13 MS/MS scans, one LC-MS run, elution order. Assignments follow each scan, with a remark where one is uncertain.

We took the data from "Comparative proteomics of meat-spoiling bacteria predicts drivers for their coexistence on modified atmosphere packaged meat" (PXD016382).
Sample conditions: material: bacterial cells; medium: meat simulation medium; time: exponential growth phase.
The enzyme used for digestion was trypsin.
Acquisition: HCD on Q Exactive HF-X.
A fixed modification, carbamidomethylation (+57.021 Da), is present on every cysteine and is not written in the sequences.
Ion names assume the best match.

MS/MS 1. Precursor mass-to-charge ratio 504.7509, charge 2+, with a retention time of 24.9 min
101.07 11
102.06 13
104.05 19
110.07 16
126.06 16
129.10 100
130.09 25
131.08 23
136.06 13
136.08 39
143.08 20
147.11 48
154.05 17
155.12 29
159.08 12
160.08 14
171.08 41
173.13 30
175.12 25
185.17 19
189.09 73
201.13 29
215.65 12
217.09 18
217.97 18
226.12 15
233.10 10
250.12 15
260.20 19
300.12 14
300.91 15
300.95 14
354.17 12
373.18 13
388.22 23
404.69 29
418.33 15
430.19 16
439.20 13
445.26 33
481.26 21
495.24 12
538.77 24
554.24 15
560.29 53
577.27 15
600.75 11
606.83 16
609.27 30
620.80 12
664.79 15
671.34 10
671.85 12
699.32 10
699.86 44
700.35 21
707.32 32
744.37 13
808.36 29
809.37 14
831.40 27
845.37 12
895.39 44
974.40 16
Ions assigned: 175.12 [y_1]; 445.26 [y_4]; 560.29 [y_5]; 707.32 [y_6]; 354.17 [y_6(2+)]; 404.69 [y_7(2+)]; 201.13 [b_2]; 744.37 [y_7-CH4SO]; 831.40 [y_8-CH4SO]; 439.20 [y_8-H2O(2+)]; 173.13 [a_2]; 104.05 [immonium M]
Peptide call: ISTM(ox)DGVNR 0.99

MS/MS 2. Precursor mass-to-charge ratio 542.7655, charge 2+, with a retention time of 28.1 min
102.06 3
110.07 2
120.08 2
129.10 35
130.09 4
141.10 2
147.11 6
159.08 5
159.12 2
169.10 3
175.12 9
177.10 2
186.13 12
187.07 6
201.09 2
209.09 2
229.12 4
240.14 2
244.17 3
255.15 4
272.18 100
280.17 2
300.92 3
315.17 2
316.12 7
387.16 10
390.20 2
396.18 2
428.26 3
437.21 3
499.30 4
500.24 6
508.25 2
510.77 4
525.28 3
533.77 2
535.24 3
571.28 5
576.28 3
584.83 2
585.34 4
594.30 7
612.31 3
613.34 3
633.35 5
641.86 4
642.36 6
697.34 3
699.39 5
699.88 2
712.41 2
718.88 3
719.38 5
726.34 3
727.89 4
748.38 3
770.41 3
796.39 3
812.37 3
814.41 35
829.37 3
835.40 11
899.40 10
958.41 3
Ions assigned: 175.12 [y_1]; 697.34 [y_5]; 812.37 [y_6]; 899.40 [y_7]; 186.13 [b_2]; 633.35 [y_5-CH4SO]; 748.38 [y_6-CH4SO]; 835.40 [y_7-CH4SO]; 169.10 [b_2-NH3]; 255.15 [b_3-H2O]; 510.77 [parent-CH4SO(2+)]; 533.77 [parent-H2O(2+)]; 102.06 [immonium E]; 120.08 [immonium F]
Peptide call: GKSDFEVM(ox)R 0.90
Another precursor seems to contribute: DAEALAKDPR (2+), giving 187.07 [b_2]; 272.18 [y_2]; 316.12 [b_3]; 387.16 [b_4]; 500.24 [b_5]; 571.28 [b_6]; 814.41 [b_8]

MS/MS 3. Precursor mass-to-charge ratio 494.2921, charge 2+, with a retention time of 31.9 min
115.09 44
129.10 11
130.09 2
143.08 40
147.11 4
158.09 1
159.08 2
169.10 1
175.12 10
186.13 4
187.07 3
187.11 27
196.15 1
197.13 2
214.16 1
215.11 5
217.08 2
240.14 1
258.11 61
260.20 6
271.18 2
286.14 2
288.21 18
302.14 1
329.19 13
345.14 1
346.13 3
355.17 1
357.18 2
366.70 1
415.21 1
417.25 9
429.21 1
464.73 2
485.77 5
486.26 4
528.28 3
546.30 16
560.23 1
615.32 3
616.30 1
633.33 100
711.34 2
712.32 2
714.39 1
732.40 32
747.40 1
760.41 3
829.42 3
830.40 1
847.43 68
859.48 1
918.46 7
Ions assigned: 147.11 [y_1]; 760.41 [y_6]; 859.48 [y_7]; 130.09 [y_1-NH3]; 485.77 [parent-NH3(2+)]
Peptide call: KVWEGIQK 0.65 or VRLDSELR 0.10 or anything else 0.25
The fragments do not clearly separate these candidates.

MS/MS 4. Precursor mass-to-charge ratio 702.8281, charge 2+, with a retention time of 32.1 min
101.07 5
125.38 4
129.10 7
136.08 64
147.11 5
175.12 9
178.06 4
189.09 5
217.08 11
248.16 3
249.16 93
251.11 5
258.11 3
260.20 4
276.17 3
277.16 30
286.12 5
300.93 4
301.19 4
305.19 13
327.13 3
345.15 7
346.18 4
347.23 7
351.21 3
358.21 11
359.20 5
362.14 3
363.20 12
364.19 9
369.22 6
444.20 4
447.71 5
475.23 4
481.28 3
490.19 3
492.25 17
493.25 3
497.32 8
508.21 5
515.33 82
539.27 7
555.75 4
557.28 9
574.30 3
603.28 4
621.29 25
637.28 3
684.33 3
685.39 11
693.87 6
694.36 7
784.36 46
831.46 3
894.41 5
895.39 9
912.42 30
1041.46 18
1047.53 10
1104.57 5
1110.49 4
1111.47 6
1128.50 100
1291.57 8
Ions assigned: 175.12 [y_1]; 276.17 [y_2]; 363.20 [y_3]; 492.25 [y_4]; 912.42 [y_7]; 1041.46 [y_8]; 1128.50 [y_9]; 1291.57 [y_10]; 277.16 [b_2]; 364.19 [b_3]; 621.29 [b_5]; 784.36 [b_6]; 894.41 [y_7-H2O]; 447.71 [y_7-H2O(2+)]; 1110.49 [y_9-H2O]; 555.75 [y_9-H2O(2+)]; 637.28 [y_10-H2O(2+)]; 346.18 [b_3-H2O]; 475.23 [b_4-H2O]; 603.28 [b_5-H2O]; 895.39 [b_7-H2O]; 1111.47 [b_9-H2O]; 249.16 [a_2]; 189.09 [int ST]; 217.08 [int SE]; 251.11 [int YS]; 258.11 [int EQ]; 327.13 [int SEQ-H2O]; 345.15 [int SEQ]; 508.21 [int YSEQ]; 101.07 [immonium Q]; 136.08 [immonium Y]
Peptide call: LYSEQYEESTR 0.99
Another precursor seems to contribute: RAQTGFAVTDGPGK (2+), giving 147.11 [y_1]; 301.19 [y_3]; 358.21 [y_4]; 831.46 [b_8]; 1047.53 [b_10]

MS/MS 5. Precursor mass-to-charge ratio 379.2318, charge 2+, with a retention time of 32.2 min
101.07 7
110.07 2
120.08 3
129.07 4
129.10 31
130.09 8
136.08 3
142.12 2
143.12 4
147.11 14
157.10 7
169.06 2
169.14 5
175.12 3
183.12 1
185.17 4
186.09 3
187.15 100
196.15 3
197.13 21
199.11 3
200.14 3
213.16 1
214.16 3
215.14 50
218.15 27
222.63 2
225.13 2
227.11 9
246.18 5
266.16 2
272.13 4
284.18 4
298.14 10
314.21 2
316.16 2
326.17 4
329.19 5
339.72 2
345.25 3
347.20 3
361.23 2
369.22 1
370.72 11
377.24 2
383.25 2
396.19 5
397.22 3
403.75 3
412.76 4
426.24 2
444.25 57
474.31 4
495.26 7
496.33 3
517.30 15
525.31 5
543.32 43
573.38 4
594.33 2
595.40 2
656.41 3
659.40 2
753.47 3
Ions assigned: 147.11 [y_1]; 218.15 [y_2]; 347.20 [y_3]; 444.25 [y_4]; 222.63 [y_4(2+)]; 543.32 [y_5]; 656.41 [y_6]; 215.14 [b_2]; 314.21 [b_3]; 129.10 [y_1-H2O]; 130.09 [y_1-NH3]; 200.14 [y_2-H2O]; 329.19 [y_3-H2O]; 426.24 [y_4-H2O]; 525.31 [y_5-H2O]; 197.13 [b_2-H2O]; 187.15 [a_2]; 185.17 [int LV-CO]; 199.11 [int PE-CO]; 213.16 [int LV]; 227.11 [int PE]; 298.14 [int PEA]; 326.17 [int VPE]
Peptide call: TLVPEAK 0.99

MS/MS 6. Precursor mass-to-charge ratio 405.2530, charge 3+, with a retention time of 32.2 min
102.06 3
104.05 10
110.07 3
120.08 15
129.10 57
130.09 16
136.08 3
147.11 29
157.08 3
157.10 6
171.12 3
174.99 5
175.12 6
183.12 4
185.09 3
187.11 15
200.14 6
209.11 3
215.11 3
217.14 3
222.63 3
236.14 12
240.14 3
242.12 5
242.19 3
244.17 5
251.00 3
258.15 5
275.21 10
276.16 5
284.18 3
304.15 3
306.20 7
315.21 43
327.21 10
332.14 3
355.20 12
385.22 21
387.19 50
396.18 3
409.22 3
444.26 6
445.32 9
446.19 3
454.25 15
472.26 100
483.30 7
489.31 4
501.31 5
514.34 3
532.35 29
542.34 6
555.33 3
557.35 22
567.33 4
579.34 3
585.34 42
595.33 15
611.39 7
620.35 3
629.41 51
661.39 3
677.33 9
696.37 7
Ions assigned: 147.11 [y_1]; 275.21 [y_2]; 445.32 [y_4]; 532.35 [y_5]; 629.41 [y_6]; 315.21 [y_6(2+)]; 385.22 [b_3]; 472.26 [b_4]; 585.34 [b_5]; 129.10 [y_1-H2O]; 130.09 [y_1-NH3]; 514.34 [y_5-H2O]; 611.39 [y_6-H2O]; 306.20 [y_6-H2O(2+)]; 454.25 [b_4-H2O]; 567.33 [b_5-H2O]; 444.26 [a_4]; 557.35 [a_5]; 157.10 [int PS-CO]; 171.12 [int GL]; 185.09 [int PS]; 240.14 [int SGL-H2O]; 242.12 [int PSG]; 242.19 [int LK]; 258.15 [int SGL]; 355.20 [int LPSG]; 483.30 [int PSGLK]
Peptide call: RIDSLPSGLKK 0.99

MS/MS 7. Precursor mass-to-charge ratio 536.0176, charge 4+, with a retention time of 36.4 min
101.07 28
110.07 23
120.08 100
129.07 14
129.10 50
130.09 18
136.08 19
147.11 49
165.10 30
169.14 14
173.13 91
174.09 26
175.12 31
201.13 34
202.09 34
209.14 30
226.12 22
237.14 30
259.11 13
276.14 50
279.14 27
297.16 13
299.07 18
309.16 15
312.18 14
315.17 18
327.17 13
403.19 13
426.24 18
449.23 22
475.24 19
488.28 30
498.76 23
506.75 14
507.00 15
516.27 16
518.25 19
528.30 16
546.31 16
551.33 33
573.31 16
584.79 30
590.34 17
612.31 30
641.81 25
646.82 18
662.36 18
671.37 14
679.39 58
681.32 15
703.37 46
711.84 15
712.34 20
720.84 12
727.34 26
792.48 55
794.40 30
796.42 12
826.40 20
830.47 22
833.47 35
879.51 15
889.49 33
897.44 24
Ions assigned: 175.12 [y_1]; 312.18 [y_2]; 475.24 [y_3]; 612.31 [y_4]; 727.34 [y_5]; 826.40 [y_6]; 276.14 [y_6(3+)]; 897.44 [y_7]; 449.23 [y_7(2+)]; 498.76 [y_8(2+)]; 584.79 [y_10(2+)]; 641.81 [y_11(2+)]; 720.84 [y_13(2+)]; 681.32 [y_19(3+)]; 426.24 [b_5]; 573.31 [b_6]; 711.84 [y_13-H2O(2+)]; 712.34 [y_13-NH3(2+)]; 169.14 [a_2]; 226.12 [int PGA]; 327.17 [int PGAT]; 101.07 [immonium Q]; 110.07 [immonium H]; 120.08 [immonium F]; 136.08 [immonium Y]
Peptide call: VPGATFQGTNGDVAVDHYHR 0.99

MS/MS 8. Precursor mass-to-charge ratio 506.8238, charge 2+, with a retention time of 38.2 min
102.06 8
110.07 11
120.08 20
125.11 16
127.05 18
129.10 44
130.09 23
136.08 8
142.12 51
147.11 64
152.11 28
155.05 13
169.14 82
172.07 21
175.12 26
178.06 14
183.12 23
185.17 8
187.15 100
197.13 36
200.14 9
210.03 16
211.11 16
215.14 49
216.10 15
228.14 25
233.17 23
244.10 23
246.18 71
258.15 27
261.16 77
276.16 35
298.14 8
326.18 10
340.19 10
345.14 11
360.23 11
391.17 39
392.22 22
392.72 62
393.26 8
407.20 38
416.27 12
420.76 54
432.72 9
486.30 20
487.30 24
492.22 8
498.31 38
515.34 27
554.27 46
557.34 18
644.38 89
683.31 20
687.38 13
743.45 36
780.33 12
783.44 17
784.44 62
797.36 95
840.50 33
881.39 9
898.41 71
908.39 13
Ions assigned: 175.12 [y_1]; 515.34 [y_4]; 644.38 [y_5]; 498.31 [b_4]
Peptide call: RVIEILNR 0.90

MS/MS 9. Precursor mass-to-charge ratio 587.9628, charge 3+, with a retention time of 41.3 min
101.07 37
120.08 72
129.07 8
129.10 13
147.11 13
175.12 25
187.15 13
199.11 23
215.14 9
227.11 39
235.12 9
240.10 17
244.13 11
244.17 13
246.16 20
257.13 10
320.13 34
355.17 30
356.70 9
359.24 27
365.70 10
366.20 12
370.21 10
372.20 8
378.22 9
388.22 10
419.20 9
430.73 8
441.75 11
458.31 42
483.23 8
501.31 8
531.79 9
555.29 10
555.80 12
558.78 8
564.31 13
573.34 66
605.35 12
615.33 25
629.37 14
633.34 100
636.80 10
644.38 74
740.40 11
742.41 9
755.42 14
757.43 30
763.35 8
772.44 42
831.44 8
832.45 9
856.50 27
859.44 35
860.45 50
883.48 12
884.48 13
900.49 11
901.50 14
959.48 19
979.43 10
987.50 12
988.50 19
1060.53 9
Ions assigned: 147.11 [y_1]; 763.35 [y_7]; 979.43 [y_9]
Peptide call: EKANQIVSEAEEEASK 0.60 or anything else 0.40

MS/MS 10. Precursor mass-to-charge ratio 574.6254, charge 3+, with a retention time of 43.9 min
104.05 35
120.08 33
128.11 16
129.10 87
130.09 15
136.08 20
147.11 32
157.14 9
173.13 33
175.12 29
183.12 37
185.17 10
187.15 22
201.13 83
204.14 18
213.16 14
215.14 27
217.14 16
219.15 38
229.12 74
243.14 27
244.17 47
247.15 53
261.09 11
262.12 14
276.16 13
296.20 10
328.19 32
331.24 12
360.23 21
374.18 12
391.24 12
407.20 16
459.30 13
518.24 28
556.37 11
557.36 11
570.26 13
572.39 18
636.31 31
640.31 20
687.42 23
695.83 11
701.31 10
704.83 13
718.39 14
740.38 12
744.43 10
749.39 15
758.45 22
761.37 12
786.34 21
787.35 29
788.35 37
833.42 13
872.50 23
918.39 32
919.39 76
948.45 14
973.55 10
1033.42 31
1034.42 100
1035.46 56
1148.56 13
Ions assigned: 175.12 [y_1]; 718.39 [y_6]; 833.42 [y_7]; 948.45 [y_8]; 518.24 [y_9(2+)]; 1148.56 [y_10]; 640.31 [y_11(2+)]; 704.83 [y_12(2+)]; 761.37 [y_13(2+)]; 201.13 [b_2]; 695.83 [y_12-H2O(2+)]; 183.12 [b_2-H2O]; 296.20 [b_3-H2O]; 173.13 [a_2]; 374.18 [int LEM]; 104.05 [immonium M]
Peptide call: VTLEMLSDDTENAKR 0.99
Another precursor seems to contribute: ATKGDYLTNADIQALK (3+), giving 147.11 [y_1]; 331.24 [y_3]; 459.30 [y_4]; 572.39 [y_5]; 636.31 [b_6]; 687.42 [y_6]; 749.39 [b_7]; 758.45 [y_7]; 872.50 [y_8]

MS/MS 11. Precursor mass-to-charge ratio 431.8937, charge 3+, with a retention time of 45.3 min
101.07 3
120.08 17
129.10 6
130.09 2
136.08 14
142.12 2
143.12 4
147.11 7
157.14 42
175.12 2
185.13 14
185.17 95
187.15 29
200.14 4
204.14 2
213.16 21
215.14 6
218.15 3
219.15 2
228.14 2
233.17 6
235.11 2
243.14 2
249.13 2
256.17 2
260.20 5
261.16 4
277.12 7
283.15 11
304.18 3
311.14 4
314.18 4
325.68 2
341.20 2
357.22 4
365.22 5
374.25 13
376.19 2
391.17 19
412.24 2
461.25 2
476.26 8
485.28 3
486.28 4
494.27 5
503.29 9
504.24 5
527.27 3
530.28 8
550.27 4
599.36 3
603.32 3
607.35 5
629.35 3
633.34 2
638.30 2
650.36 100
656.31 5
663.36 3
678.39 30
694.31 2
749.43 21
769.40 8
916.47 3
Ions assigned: 147.11 [y_1]; 204.14 [y_2]; 341.20 [y_3]; 412.24 [y_4]; 527.27 [y_5]; 656.31 [y_6]; 769.40 [y_7]; 916.47 [y_8]; 215.14 [b_2]; 129.10 [y_1-H2O]; 130.09 [y_1-NH3]; 638.30 [y_6-H2O]; 376.19 [y_7-H2O(2+)]; 187.15 [a_2]; 120.08 [immonium F]; 136.08 [immonium Y]
Peptide call: TLYFLEDAHGK 0.99
Another precursor seems to contribute: LVFENLK (2+), giving 213.16 [b_2]; 260.20 [y_2]; 374.25 [y_3]; 503.29 [y_4]; 603.32 [b_5]; 650.36 [y_5]; 749.43 [y_6]

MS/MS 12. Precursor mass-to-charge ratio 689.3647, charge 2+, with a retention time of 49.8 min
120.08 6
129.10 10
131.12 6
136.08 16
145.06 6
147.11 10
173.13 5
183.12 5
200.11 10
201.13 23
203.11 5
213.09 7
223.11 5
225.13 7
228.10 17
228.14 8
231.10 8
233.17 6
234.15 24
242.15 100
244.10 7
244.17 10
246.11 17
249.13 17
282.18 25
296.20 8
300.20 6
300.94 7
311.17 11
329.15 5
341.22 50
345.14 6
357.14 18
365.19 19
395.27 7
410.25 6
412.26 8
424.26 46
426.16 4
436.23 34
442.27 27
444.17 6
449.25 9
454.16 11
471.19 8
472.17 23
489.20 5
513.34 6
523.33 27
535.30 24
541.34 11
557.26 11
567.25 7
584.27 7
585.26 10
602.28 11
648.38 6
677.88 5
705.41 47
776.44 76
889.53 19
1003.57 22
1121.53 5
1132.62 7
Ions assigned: 147.11 [y_1]; 234.15 [y_2]; 365.19 [y_3]; 436.23 [y_4]; 535.30 [y_5]; 648.38 [y_6]; 705.41 [y_7]; 776.44 [y_8]; 889.53 [y_9]; 1003.57 [y_10]; 1132.62 [y_11]; 145.06 [b_2]; 246.11 [b_3]; 489.20 [b_5]; 602.28 [b_6]; 129.10 [y_1-H2O]; 228.10 [b_3-H2O]; 357.14 [b_4-H2O]; 471.19 [b_5-H2O]; 472.17 [b_5-NH3]; 584.27 [b_6-H2O]; 585.26 [b_6-NH3]; 203.11 [int TE-CO]; 213.09 [int TE-H2O]; 228.14 [int NL]; 231.10 [int TE]; 242.15 [int LAG]; 244.10 [int EN]; 341.22 [int AGIV]; 345.14 [int TEN]
Peptide call: SGTENLAGIVAMSK 0.99

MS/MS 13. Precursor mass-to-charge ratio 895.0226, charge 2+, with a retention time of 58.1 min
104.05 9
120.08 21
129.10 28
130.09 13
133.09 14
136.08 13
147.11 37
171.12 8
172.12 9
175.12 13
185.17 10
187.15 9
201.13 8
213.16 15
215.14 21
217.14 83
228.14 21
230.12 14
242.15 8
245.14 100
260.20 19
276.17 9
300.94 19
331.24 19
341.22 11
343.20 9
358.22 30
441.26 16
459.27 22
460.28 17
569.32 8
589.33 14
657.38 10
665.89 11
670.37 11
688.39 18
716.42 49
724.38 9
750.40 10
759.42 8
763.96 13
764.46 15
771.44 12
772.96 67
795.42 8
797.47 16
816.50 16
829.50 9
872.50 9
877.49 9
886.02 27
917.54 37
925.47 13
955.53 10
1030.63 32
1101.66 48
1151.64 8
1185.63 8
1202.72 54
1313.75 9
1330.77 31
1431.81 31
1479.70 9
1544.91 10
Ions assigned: 147.11 [y_1]; 260.20 [y_2]; 331.24 [y_3]; 460.28 [y_4]; 589.33 [y_5]; 816.50 [y_7]; 917.54 [y_8]; 1030.63 [y_9]; 1101.66 [y_10]; 1202.72 [y_11]; 1330.77 [y_12]; 665.89 [y_12(2+)]; 1431.81 [y_13]; 716.42 [y_13(2+)]; 1544.91 [y_14]; 772.96 [y_14(2+)]; 829.50 [y_15(2+)]; 245.14 [b_2]; 358.22 [b_3]; 459.27 [b_4]; 759.42 [b_7]; 872.50 [b_8]; 129.10 [y_1-H2O]; 130.09 [y_1-NH3]; 1313.75 [y_12-NH3]; 657.38 [y_12-NH3(2+)]; 763.96 [y_14-H2O(2+)]; 441.26 [b_4-H2O]; 569.32 [b_5-H2O]; 670.37 [b_6-H2O]; 217.14 [a_2]; 886.02 [parent-H2O(2+)]; 187.15 [int LT-CO]; 215.14 [int LT]; 230.12 [int TQ]; 343.20 [int LTQ]; 104.05 [immonium M]; 764.46 [y_14-H2O(2+) 13C]
Peptide call: MILTQTALTKVEEALK 0.99